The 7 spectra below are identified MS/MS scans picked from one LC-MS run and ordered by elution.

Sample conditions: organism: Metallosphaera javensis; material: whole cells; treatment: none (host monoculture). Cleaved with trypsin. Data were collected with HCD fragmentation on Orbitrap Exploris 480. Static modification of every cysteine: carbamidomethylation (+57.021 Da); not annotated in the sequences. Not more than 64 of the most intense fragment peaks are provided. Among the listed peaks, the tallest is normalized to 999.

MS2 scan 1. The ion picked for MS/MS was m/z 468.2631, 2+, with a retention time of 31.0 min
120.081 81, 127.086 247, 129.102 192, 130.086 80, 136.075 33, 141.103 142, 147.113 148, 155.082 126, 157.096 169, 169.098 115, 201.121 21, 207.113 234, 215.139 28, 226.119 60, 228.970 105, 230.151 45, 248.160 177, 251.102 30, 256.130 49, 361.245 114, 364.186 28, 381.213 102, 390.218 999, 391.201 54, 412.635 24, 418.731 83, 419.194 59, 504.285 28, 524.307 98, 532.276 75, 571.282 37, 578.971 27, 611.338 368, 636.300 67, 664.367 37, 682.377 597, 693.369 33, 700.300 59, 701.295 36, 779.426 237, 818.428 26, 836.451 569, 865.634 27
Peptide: VGPASYLTK [0.99]
Precursor error: -0.8 ppm; Stretches of unproven order: none
Fragment matches: y7(2+) 390.218; y6 682.377; y8 836.451; y5 611.338; int. GP-CO 127.086; y7 779.426; a2 129.102; y2 248.160; b2 157.096; y1 147.113; int. PA-CO 141.103; int. GP 155.082; int. PA 169.098; y3 361.245; y7-H2O(2+) 381.213; y4 524.307; y8(2+) 418.731; y1-NH3 130.086; int. PASYL 532.276; int. GPA 226.119; int. PASY 419.194; int. PAS 256.130; y2-H2O 230.151; y6-H2O 664.367; imm Y 136.075; int. SY 251.102; int. LT 215.139; int. SYL 364.186

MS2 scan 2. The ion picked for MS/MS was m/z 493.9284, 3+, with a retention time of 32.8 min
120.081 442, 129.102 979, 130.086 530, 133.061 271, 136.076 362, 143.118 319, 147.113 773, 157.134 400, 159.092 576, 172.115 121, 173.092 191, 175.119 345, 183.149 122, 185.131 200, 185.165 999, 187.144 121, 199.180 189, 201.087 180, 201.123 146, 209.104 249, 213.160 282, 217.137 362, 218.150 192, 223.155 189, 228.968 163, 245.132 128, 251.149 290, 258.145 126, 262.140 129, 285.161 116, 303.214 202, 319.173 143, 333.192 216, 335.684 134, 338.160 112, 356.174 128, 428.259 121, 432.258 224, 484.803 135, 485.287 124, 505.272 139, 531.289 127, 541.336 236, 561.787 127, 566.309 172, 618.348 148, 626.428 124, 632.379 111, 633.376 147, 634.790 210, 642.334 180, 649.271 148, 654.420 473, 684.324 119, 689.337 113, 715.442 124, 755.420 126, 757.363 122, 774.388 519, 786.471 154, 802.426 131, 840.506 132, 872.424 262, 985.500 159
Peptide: MILHISDTHLGSR [0.90]
Precursor error: -2.0 ppm; Stretches of unproven order: M1-I2, S6-D7, G11-S12
Fragment matches: a2 217.137; y1 175.119; y8 872.424; y4 432.258; y9 985.500; y3 319.173; y6(2+) 335.684; b2 245.132; y10(2+) 561.787; y5(2+) 285.161

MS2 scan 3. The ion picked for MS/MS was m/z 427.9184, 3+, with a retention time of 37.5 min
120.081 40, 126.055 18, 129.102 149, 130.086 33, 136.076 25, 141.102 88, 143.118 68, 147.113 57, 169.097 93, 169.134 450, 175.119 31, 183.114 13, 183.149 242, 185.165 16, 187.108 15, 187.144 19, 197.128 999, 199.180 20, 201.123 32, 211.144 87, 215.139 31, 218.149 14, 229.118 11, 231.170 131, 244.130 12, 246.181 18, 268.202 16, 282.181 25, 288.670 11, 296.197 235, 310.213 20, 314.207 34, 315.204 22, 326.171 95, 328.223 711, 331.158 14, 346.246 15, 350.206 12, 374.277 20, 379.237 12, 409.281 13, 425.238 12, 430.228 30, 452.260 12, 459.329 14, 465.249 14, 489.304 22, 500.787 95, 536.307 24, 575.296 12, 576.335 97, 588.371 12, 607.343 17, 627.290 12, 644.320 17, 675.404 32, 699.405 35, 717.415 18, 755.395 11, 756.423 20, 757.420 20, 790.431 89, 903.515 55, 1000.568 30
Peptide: APLPLDVSDKVK [0.99]
Precursor error: -0.5 ppm; Stretches of unproven order: A1-P2
Fragment matches: y1-H2O 129.102; y5 576.335; y9(2+) 500.787; b2 169.097; y7 790.431; a2 141.102; y1 147.113; y8 903.515; y1-NH3 130.086; y6 675.404; y9 1000.568; b3 282.181; y4 489.304; y3 374.277; y2 246.181; b6 607.343; y8(2+) 452.260; b4 379.237; y5(2+) 288.670

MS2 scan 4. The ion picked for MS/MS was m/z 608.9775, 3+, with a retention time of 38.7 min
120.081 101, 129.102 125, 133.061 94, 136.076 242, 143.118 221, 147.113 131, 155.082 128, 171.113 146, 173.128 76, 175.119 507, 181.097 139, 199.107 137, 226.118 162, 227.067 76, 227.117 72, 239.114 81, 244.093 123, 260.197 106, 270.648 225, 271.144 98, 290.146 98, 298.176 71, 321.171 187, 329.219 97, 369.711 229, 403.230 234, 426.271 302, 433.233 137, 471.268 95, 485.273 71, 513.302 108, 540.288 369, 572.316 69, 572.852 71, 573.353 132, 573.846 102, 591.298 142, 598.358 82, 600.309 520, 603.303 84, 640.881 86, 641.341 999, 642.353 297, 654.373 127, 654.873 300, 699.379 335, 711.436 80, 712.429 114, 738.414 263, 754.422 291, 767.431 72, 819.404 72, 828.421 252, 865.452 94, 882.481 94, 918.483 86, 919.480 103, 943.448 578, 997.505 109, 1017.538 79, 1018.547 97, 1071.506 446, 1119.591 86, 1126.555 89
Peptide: SRLNEVEDQITHIDR [0.99]
Precursor error: -1.0 ppm; Stretches of unproven order: S1-N4
Fragment matches: y5 641.341; b8 943.448; b5 600.309; y1 175.119; b9 1071.506; y4 540.288; b6 699.379; y6 754.422; b7 828.421; y3 403.230; y4(2+) 270.648; y5(2+) 321.171; y7-NH3(2+) 433.233; int. NE 244.093; y8 997.505; y2 290.146; b4 471.268; y7 882.481; y7-NH3 865.452; y9 1126.555; parent-NH3(3+) 603.303; int. TH 239.114; b2-NH3 227.117; a5 572.316

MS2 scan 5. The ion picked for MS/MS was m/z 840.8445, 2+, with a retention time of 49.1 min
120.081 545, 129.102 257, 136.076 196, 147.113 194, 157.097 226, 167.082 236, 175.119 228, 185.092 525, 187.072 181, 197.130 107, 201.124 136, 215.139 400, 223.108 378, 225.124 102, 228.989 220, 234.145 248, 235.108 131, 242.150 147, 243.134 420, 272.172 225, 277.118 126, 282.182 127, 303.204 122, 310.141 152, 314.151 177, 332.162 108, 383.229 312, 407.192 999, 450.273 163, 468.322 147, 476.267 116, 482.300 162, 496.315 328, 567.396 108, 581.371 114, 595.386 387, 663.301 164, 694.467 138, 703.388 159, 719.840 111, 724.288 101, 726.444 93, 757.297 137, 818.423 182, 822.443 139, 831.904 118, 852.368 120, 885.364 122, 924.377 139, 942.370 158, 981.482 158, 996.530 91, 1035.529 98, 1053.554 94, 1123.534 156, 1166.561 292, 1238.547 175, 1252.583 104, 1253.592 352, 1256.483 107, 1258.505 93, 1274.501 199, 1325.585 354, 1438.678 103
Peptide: TPGGEEGEGAGM(+15.99)GGAPSFG [0.90]
Precursor error: +0.7 ppm; Stretches of unproven order: T1-E8, G9-A10, M12-A15, F18-G19
Fragment matches: y4 407.192; imm F 120.081; y2 223.108; b15 1274.501; int. PSF-H2O 314.151; b11 942.370; y3 310.141; y11 924.377; b8 757.297; b10 885.364; int. PSF 332.162; b15-H2O 1256.483
Probably mixed in: GELQSGQYDVQGLMR/2 at m/z 840.90, with y1 175.119; b2 187.072; y4 476.267; y6 703.388; y7 818.423; y8 981.482; y10 1166.561; y11 1253.592

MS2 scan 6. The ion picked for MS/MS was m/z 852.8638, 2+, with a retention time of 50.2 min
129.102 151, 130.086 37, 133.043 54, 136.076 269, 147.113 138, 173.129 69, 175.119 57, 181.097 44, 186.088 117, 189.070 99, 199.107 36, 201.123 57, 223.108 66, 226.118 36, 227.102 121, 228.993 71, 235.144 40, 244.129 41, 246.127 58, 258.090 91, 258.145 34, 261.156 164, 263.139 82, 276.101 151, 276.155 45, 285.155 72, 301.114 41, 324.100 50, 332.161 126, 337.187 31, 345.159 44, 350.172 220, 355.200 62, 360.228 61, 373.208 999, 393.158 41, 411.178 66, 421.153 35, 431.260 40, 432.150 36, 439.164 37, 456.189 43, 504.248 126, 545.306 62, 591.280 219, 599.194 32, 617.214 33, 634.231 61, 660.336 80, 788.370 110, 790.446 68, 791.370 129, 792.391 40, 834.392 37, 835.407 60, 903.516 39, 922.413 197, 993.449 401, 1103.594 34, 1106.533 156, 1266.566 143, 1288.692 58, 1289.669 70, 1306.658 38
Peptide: MGSYCIAMMDNAVNK [0.99]
Precursor error: -0.5 ppm; Stretches of unproven order: M1-G2
Fragment matches: y9 993.449; imm Y 136.076; y8 922.413; y2 261.156; y10 1106.533; y1-H2O 129.102; b3 276.101; y11 1266.566; y1 147.113; y7 791.370; b2 189.070; b3-H2O 258.090; y6 660.336; int. NAV 285.155; y5 545.306; y3 360.228; imm C(cam) 133.043; int. CIA 345.159; int. DNA 301.114; y2-NH3 244.129; y4 431.260; y1-NH3 130.086; b4 439.164; b4-H2O 421.153; b5 599.194

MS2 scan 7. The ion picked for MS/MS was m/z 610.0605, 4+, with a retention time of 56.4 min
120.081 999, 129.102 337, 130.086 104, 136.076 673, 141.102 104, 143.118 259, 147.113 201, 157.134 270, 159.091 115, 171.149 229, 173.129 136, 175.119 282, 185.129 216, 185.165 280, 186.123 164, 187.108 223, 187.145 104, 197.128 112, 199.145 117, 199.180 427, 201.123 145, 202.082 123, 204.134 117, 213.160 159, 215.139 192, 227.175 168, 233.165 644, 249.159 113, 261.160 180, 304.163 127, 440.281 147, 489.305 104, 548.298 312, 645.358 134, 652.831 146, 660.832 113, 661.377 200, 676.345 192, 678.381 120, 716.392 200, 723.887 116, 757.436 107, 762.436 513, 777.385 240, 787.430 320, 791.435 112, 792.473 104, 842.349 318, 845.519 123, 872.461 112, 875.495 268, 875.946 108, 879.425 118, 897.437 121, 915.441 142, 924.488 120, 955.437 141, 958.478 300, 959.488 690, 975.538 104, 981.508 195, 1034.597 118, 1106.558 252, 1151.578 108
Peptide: VVSNIEEISEQDLGHAALVEER [0.90]
Precursor error: -0.1 ppm; Stretches of unproven order: S3-I8, S9-L13, L18-E20
Fragment matches: y7 787.430; y1 175.119; y14(2+) 777.385; a2 171.149; y6 716.392; y9 981.508; y5 645.358; y2 304.163; y8 924.488; b2 199.145; y12-NH3(2+) 660.832